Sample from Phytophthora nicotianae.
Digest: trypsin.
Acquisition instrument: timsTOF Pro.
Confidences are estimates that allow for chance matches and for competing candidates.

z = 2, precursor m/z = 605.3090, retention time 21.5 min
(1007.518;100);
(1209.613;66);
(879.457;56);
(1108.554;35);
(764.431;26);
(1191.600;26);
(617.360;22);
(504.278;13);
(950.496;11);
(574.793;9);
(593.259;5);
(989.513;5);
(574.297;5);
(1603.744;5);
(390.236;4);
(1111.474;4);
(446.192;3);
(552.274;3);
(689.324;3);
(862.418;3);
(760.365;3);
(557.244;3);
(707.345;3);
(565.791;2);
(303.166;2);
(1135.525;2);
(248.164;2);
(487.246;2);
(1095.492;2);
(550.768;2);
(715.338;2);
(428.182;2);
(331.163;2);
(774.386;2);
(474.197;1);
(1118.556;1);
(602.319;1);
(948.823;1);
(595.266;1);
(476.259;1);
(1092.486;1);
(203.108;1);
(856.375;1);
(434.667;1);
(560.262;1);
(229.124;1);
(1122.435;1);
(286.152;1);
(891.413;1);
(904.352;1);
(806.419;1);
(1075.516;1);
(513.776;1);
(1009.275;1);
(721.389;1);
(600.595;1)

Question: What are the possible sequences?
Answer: TTGADFINAATK - 99%

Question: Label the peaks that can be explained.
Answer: {"1007.518": "y10", "1209.613": "p", "879.457": "y8", "1108.554": "y11", "764.431": "y7", "617.360": "y6", "504.278": "y5", "950.496": "y9", "593.259": "b6", "989.513": "y10-H2O", "390.236": "y4", "446.192": "b5", "303.166": "a4", "248.164": "y2", "487.246": "y5-NH3", "428.182": "b5-H2O", "331.163": "b4", "891.413": "b9"}

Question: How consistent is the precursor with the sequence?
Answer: Taking 605.3091 as the calculated m/z, the error equals -0.2 ppm.

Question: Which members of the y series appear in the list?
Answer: y2, y4, y5, y6, y7, y8, y9, y10 and y11.